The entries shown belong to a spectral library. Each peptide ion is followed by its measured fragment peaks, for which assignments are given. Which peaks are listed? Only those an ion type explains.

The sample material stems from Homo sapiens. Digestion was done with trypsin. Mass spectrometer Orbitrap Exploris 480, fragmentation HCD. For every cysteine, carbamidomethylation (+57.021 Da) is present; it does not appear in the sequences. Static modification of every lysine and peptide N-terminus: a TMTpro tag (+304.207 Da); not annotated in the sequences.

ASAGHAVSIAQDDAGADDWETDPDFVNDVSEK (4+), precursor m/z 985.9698
110.071(11) [imm H]
120.081(15) [imm F]
159.092(31) [imm W]
185.092(6) [int. DP-CO]
213.087(37) [int. DP]
230.077(8) [int. ND]
305.214(8) [intact tag]
328.114(11) [int. DPD]
329.145(8) [int. VND]
360.155(21) [int. PDF]
364.704(24) [b5 2+]
376.252(8) [b1]
400.223(37) [b6 2+]
430.156(7) [int. AQDD]
449.757(25) [b7 2+]
451.320(49) [y1]
459.224(5) [int. PDFV]
484.268(37) [b8-H2O 2+]
493.273(28) [b8 2+]
534.320(7) [b3]
540.810(24) [b9-H2O 2+]
549.816(6) [b9 2+]
580.362(26) [y2]
585.334(19) [b10 2+]
591.341(16) [b4]
649.366(11) [b11 2+]
667.395(100) [y3]
688.293(12) [int. PDFVND]
700.407(7) [a5]
706.877(9) [b12 2+]
728.401(22) [b5]
764.389(21) [b13 2+]
766.464(23) [y4]
799.438(26) [b6]
799.908(14) [b14 2+]
800.412(17) [b14 2+ isotope]
828.419(11) [b15 2+]
828.920(14) [b15 2+ isotope]
863.937(8) [b16 2+]
881.491(17) [y5]
898.507(33) [b7]
921.449(6) [b17 2+]
921.953(9) [b17 2+ isotope]
967.525(8) [b8-H2O]
970.459(6) [b18-NH3 2+]
978.512(7) [y6-NH3]
978.965(23) [b18 2+]
979.465(33) [b18 2+ isotope]
995.534(39) [y6]
1080.617(10) [b9-H2O]
1094.602(9) [y7]
1098.625(11) [b9]
1136.529(6) [b20 2+]
1169.664(11) [b10]
1244.563(5) [b22 2+]
1245.066(13) [b22 2+ isotope]
1453.751(10) [y10]
Confidence in the match: firm

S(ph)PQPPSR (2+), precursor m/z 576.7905
112.087(2) [imm R-NH3]
175.119(10) [y1]
305.215(4) [intact tag]
342.177(6) [y3-NH3]
359.204(3) [y3]
438.246(4) [y4-H2O]
439.230(33) [y4-NH3]
456.256(57) [y4]
471.289(3) [b2-H3PO4]
472.214(2) [b1]
527.802(100) [p-H3PO4 2+]
584.314(2) [y5]
599.347(21) [b3-H3PO4]
663.357(3) [y6-H2O]
664.342(3) [y6-NH3]
669.329(3) [a3]
681.368(68) [y6]
697.324(8) [b3]
Confidence in the match: firm

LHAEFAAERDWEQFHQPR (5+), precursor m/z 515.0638
110.071(100) [imm H]
120.081(45) [imm F]
158.093(2) [y1-NH3]
159.092(3) [imm W]
173.092(6) [int. AE-CO]
175.119(10) [y1]
201.087(6) [int. AE]
209.104(3) [int. HA]
255.146(4) [y2-NH3]
266.125(4) [int. HQ]
269.148(8) [y4 2+]
272.172(21) [y2]
278.183(27) [b2 2+]
305.215(9) [intact tag]
313.701(6) [b3 2+]
378.223(17) [b4 2+]
382.220(3) [y3-H2O]
383.204(4) [y3-NH3]
390.304(14) [a1]
400.231(16) [y3]
413.193(3) [int. QFH]
418.299(59) [b1]
451.757(8) [b5 2+]
482.255(4) [b10 3+]
487.276(5) [b6 2+]
537.290(23) [y4]
555.358(9) [b2]
684.358(10) [y5]
691.326(3) [y10-NH3 2+]
722.880(3) [b10 2+]
791.366(3) [y12-NH3 2+]
795.394(2) [y6-NH3]
799.877(6) [y12 2+]
812.415(6) [y6]
815.917(3) [b11 2+]
826.883(3) [y13-NH3 2+]
835.396(17) [y13 2+]
880.441(7) [b12 2+]
900.419(3) [y14-NH3 2+]
908.931(9) [y14 2+]
944.468(5) [b13 2+]
1008.970(2) [y16 2+]
1127.539(2) [y8]
Confidence in the match: firm

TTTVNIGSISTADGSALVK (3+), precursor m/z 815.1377
214.119(5) [int. VN]
305.215(22) [intact tag]
406.262(8) [b1]
451.320(100) [y1]
550.389(53) [y2]
590.347(5) [b3-H2O]
608.359(16) [b3]
663.472(21) [y3]
707.426(29) [b4]
734.511(8) [y4]
821.467(51) [b5]
878.561(5) [y6]
934.551(17) [b6]
991.573(10) [b7]
993.589(8) [y7]
1060.600(21) [b8-H2O]
1078.609(14) [b8]
Confidence in the match: firm

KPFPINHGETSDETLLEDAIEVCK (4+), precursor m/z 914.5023
110.071(11) [imm H]
120.081(15) [imm F]
243.135(8) [int. LE]
305.215(18) [intact tag]
306.179(13) [y2 2+]
369.263(13) [b1 2+]
451.320(58) [y1]
491.322(15) [b3 2+]
543.653(8) [b9 3+]
611.350(100) [y2]
644.687(28) [b12 3+]
653.409(17) [b6 2+]
687.698(44) [b13 3+]
710.421(44) [y3]
721.383(75) [b14 3+]
721.943(16) [b7 2+]
737.515(17) [b1]
759.079(26) [b15 3+]
796.777(8) [b16 3+]
814.974(14) [b9 2+]
839.461(52) [y4]
878.129(25) [b18 3+]
952.547(11) [y5]
966.531(13) [b12 2+]
1031.048(23) [b13 2+]
1072.569(24) [b14-H2O 2+]
1081.571(21) [b14 2+]
1138.112(14) [b15 2+]
1316.693(9) [b18 2+]
Confidence in the match: good